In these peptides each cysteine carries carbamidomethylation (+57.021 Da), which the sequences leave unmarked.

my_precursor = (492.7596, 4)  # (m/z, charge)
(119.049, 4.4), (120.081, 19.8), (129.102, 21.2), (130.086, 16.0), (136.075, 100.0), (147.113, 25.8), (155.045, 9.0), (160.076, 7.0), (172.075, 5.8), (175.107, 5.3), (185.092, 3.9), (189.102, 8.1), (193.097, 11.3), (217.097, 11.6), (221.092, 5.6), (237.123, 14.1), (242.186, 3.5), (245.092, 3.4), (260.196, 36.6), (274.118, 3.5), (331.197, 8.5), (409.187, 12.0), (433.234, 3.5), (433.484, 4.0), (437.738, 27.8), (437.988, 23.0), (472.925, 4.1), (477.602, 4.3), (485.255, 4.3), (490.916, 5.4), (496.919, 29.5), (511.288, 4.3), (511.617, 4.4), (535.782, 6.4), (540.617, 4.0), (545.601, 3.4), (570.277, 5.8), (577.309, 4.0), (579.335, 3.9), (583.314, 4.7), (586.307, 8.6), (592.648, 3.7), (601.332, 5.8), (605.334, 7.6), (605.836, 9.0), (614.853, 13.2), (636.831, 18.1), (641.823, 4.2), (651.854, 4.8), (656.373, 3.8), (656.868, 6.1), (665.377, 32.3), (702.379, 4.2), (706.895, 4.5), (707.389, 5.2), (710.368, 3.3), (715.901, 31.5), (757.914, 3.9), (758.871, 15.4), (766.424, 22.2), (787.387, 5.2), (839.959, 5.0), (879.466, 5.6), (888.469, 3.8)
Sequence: GYS(-h2o)FTTTAEREIVRDIK 85%; or anything else 15%
PTMs: dehydration on S3
Theoretical neutral mass: 1967.0112 Da
Share of listed intensity explained: 66%
Bond coverage: 9 of 16
Precursor neutral mass: 1967.009 Da
Order not fixed by the main ion series: G1-Y2, E9-D15
Marked peaks:
F immonium 120.08
y1-H2O 129.10
y1-NH3 130.09
Y immonium 136.08
y1 147.11
internal S(-h2o)F-CO 189.10
a2 193.10
internal S(-h2o)F 217.10
b2 221.09
y2-H2O 242.19
y2 260.20
y15++++ 437.74
y15++++ M+1 437.99
y12+++ 477.60
y13+++ 511.29
y13+++ M+1 511.62
b15+++ 570.28
y9++ 579.34
y15+++ 583.31
y10++ 614.85
y11-H2O++ 656.37
y11-NH3++ 656.87
y11++ 665.38
y12-H2O++ 706.90
y12-NH3++ 707.39
y12++ 715.90
y13-NH3++ 757.91
y13++ 766.42
y14++ 839.96

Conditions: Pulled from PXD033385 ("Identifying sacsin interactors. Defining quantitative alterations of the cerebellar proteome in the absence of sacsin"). The study's record names Homo sapiens and Mus musculus. Conditions of this sample: strain: C57BL/6; material: cerebellum; genotype: wild type; extract: whole tissue lysate (8 M urea); method: Orbitrap Exploris 480. Protease for the digest: trypsin. Fragmentation | HCD.